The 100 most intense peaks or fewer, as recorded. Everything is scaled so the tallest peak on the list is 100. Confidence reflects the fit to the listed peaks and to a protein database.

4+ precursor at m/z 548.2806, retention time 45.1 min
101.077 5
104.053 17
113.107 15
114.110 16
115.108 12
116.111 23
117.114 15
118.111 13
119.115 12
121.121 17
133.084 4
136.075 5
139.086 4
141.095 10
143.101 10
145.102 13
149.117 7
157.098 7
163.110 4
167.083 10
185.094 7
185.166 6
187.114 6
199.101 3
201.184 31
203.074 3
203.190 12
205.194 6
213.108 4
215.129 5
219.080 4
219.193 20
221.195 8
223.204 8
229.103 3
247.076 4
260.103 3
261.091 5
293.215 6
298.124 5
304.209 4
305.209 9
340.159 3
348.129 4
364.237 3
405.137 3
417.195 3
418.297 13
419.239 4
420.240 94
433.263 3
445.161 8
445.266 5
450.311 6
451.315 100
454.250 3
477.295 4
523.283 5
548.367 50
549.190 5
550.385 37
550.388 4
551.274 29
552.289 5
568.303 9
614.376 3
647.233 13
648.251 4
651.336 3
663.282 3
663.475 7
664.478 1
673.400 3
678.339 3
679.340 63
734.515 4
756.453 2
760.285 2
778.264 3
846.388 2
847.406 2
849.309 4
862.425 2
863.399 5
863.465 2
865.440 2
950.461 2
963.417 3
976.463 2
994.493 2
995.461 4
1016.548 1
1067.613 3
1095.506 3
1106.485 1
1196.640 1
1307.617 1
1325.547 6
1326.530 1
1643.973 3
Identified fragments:
ion	m/z
immonium M	104.053
reporter	113.107
reporter	114.110
reporter	115.108
reporter	116.111
reporter	117.114
reporter	118.111
reporter	119.115
reporter	121.121
internal PS-CO	157.098
internal PS-H2O	167.083
internal PS	185.094
internal SM	219.080
internal DM	247.076
internal ME	261.091
b1	420.240
y1	451.315
a2	523.283
y2	550.385
b2	551.274
internal PSMESD	647.233
a3	651.336
y3	663.475
y3 iso1	664.478
b3	679.340
y4	734.515
b5-NH3	846.388
b6-H2O	976.463
y7	1067.613
b7-NH3	1106.485
y8	1196.640
b9	1325.547
Top hit: [+304.2054]-DMQPSMESDMALVK[+304.2054]
Confidence: firm
Formula: C78[13C]14H156N22[15N]2O30S3
Error: -2.7 ppm
From protein: Microtubule-associated protein 4 (MAP4, P27816)
Position in protein: 291-304
Protein's organism: Homo sapiens
Neutral mass: 2189.093 Da
Stretches of unproven order: P4-M6, S8-D9

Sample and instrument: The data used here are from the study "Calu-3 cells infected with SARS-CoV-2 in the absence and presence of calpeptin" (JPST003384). Sampled organism(s): Homo sapiens. Conditions of this sample: strain: Calu-3; material: cells. Digestion was done with trypsin. Spectrometer: TripleTOF 5600.